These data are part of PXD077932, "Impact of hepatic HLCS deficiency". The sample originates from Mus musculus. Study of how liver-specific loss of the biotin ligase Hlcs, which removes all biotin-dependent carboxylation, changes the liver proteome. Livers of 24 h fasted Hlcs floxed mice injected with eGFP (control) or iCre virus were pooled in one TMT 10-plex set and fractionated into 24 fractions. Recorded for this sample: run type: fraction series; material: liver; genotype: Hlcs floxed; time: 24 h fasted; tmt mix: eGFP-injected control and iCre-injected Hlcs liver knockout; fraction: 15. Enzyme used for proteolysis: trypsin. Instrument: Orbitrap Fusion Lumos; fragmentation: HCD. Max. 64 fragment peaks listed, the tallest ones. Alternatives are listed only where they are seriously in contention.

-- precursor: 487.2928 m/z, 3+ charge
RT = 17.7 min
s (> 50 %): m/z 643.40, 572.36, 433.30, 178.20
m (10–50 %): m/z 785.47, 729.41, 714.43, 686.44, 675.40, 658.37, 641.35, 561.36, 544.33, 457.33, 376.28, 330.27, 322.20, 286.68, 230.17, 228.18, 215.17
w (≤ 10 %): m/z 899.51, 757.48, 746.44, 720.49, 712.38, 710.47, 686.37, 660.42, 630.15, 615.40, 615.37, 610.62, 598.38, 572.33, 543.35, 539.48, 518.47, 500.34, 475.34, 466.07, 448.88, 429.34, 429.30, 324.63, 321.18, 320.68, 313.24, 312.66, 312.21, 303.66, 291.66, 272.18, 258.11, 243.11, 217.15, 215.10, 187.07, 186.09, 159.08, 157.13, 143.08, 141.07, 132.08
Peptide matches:
1. K[+229.1629]VDAAANQGK[+229.1629] (high)
2. [+229.1629]-KVDAAANQGK[+229.1629] (very low)
Too few site-determining ions to place the modification firmly.
Elemental formula: C57[13C]8H112N16[15N]2O19; Cleavages seen: 8 of 9; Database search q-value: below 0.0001; From protein: Ribosome-binding protein 1 (Rrbp1, Q99PL5); Residues: 792-801; Residues whose order the peaks leave open: K1-V2
Peak assignments, taking the likeliest candidate:
376.28: y1 +K[+229.1629]
433.30: y2 +G
217.15: y2++
561.36: y3 +Q
675.40: y4 +N
746.44: y5 +A
457.33: b2 +K[+229.1629]V
572.36: b3 +D
286.68: b3++
643.40: b4 +A
322.20: b4++
714.43: b5 +A
785.47: b6 +A
899.51: b7 +N
543.35: y3-H2O
544.33: y3-NH3
658.37: y4-NH3
729.41: y5-NH3
330.27: a1
429.34: a2
615.40: a4
686.44: a5
757.48: a6
143.08: internal-AA
159.08: internal-DA-CO
186.09: internal-AN
187.07: internal-DA
215.10: internal-VD
243.11: internal-NQ
258.11: internal-DAA
230.17: intact tag